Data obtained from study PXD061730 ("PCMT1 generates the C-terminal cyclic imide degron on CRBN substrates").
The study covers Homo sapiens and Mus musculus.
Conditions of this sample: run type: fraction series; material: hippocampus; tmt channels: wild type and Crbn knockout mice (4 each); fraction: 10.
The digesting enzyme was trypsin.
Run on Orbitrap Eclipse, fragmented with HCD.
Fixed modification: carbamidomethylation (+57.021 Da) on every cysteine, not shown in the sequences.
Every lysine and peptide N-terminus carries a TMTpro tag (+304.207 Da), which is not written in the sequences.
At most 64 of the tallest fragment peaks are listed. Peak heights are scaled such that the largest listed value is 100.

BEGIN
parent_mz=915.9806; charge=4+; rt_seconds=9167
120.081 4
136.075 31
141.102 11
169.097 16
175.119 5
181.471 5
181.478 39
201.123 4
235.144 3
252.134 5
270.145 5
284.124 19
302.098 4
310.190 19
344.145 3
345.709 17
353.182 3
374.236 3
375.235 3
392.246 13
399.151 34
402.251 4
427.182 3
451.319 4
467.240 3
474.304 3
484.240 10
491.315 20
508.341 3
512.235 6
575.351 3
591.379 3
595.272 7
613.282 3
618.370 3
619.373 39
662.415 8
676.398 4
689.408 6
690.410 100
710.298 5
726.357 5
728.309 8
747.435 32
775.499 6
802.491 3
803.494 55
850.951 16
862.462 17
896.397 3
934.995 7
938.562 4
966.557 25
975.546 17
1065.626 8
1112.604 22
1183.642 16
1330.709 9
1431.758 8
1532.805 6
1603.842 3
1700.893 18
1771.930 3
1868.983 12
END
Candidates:
#1 SVQAIYVPADDLTDPAPATTFAHLDATTVLSR (confidence 99%)
Formula: C157[13C]7H259N39[15N]2O53 | Monoisotopic mass: 3659.9007 Da | Precursor mass error: -2.0 ppm | Explained intensity: 80% | Bonds covered: 24 of 31 | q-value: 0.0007 | Neutral mass: 3659.893 Da | Specificity: one end was not made by the enzyme
Matched peaks: 120.081 -> immonium F; 136.075 -> immonium Y; 141.102 -> int PA-CO; 169.097 -> int PA; 175.119 -> y1; 201.123 -> int TV; 252.134 -> int PAT-H2O; 270.145 -> int PAT; 284.124 -> int PAD; 302.098 -> int ADD; 344.145 -> int DDL; 375.235 -> y3; 392.246 -> b1; 399.151 -> int PADD; 474.304 -> y4; 491.315 -> b2; 512.235 -> int PADDL; 575.351 -> y5; 591.379 -> a3; 613.282 -> int PADDLT; 619.373 -> b3; 662.415 -> a4; 676.398 -> y6; 690.410 -> b4; 747.435 -> y7; 775.499 -> a5; 803.494 -> b5; 850.951 -> y16++; 862.462 -> y8; 934.995 -> y18++; 938.562 -> a6; 966.557 -> b6; 975.546 -> y9; 1065.626 -> b7; 1112.604 -> y10; 1183.642 -> y11; 1330.709 -> y12; 1431.758 -> y13; 1532.805 -> y14; 1603.842 -> y15; 1700.893 -> y16; 1771.930 -> y17; 1868.983 -> y18